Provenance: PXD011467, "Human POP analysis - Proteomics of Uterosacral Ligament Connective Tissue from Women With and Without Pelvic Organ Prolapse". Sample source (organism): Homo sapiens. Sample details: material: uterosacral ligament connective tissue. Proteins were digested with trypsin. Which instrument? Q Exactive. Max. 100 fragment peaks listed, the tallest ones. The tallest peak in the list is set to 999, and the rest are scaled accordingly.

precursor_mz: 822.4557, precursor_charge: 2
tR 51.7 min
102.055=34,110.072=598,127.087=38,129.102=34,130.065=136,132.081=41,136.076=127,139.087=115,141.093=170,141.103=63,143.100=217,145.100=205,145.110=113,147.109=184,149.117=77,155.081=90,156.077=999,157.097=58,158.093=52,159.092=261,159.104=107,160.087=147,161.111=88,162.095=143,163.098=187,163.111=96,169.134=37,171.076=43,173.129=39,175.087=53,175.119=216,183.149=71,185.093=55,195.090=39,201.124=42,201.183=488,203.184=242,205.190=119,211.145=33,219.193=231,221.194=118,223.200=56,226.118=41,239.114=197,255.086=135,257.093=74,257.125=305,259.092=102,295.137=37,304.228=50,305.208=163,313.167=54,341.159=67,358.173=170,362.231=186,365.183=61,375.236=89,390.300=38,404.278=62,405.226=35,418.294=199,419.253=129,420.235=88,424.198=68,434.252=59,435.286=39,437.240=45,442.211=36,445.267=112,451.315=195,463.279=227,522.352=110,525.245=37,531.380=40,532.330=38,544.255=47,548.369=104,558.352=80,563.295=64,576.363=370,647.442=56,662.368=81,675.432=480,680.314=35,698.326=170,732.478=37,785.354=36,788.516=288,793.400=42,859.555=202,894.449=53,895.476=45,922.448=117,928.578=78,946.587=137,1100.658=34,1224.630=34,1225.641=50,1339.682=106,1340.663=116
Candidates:
1) [+304.2054]-GTIVLASPGWTTH 0.99
Elemental formula: C68[13C]7H118N19[15N]O21
Error: -1.0 ppm
Intensity explained: 45%
Backbone bonds with an ion: 11 of 12
Termini: one end was not made by the enzyme
Stretches of unproven order: P8-G9
Peak assignments:
110.072,H immonium
127.087,int PG-CO
155.081,int PG
156.077,y1+
157.097,int SP-CO
159.092,W immonium
185.093,int SP
239.114,y2-H2O+
257.125,y2+
341.159,int PGW
358.173,y3+
362.231,b1+
435.286,a2+
442.211,int PGWT
445.267,b2-H2O+
463.279,b2+
544.255,y4+
548.369,a3+
558.352,b3-H2O+
576.363,b3+
647.442,a4+
675.432,b4+
680.314,y6-H2O+
698.326,y6+
785.354,y7+
788.516,b5+
859.555,b6+
928.578,b7-H2O+
946.587,b7+
1100.658,b9+